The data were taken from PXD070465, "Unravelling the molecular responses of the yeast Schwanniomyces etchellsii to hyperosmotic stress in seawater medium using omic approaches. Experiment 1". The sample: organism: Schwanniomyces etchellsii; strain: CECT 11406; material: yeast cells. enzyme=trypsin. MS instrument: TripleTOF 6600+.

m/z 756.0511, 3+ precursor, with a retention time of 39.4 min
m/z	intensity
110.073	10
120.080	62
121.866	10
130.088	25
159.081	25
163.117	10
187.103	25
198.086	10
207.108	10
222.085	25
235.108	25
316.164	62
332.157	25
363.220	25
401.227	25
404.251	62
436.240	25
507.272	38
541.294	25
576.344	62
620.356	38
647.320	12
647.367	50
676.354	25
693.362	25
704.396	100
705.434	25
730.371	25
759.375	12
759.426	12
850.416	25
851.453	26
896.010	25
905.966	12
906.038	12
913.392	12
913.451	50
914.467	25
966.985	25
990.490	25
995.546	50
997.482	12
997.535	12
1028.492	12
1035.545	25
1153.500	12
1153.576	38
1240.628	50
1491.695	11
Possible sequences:
1. FSVSPFTFLSTGGSFGATALGSK [very likely, 90%]
Molecular formula: C105H156N24O32; Theoretical neutral mass: 2265.1317 Da; Mass error: -0.1 ppm; Intensity explained: 51%; Bond coverage: 10 of 22; Neutral mass: 2265.131 Da; Residues the ladder does not order: F1-S2, S4-F8, T11-S14, T18-A19, L20-K23
Peak assignments: 120.080 = immonium F | 130.088 = y1-NH3 | 235.108 = b2 | 316.164 = b3-H2O | 404.251 = y4 | 576.344 = y6 | 647.320 = b6-H2O | 647.367 = y7 | 693.362 = internal PFTFLS | 704.396 = y8 | 851.453 = y9 | 913.451 = b8 | 914.467 = y19-H2O++ | 966.985 = y20++ | 1153.576 = y13 | 1240.628 = y14